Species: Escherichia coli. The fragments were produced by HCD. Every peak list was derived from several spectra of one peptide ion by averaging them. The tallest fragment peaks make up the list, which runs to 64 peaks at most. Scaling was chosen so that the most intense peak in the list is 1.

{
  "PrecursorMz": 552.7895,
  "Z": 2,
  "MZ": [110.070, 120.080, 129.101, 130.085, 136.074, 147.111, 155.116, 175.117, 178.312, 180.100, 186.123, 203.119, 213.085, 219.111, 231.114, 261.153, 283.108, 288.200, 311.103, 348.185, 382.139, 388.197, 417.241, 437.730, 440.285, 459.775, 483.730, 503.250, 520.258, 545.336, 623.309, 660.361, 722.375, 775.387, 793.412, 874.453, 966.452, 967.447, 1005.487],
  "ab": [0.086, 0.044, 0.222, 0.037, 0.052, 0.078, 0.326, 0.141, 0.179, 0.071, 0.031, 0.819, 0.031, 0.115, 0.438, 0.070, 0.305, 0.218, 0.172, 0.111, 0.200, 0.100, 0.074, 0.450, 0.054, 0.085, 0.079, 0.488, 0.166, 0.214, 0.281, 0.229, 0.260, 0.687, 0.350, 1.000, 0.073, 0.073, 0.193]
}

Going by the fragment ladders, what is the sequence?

The neutral mass of the precursor (m/z 552.7895, 2+) is 1103.564 Da.

y ions: C-terminus first, starting mass water plus a proton (19.018):
y1 175.117: +156.099 = R
y2 288.200: +113.083 = L/I
y3 417.241: +129.041 = E
y4 545.336: +128.095 = K
y5 660.361: +115.025 = D
y6 775.387: +115.026 = D
y7 874.453: +99.066 = V
y8 1005.487: +131.034 = M
Step from the final y ion to the whole peptide (MH+): 99.08 = V

So the match is VMVDDKELR, and its mass works out to 1103.564 Da. The steps do not tell L from I, so the letters chosen there are not shown by the ladders.

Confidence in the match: 99%
Peak assignments: 175.117 -> y1, 288.200 -> y2, 417.241 -> y3, 545.336 -> y4, 660.361 -> y5, 775.387 -> y6, 388.197 -> y6++, 874.453 -> y7, 437.730 -> y7++, 1005.487 -> y8, 503.250 -> y8++, 231.114 -> b2, 203.119 -> a2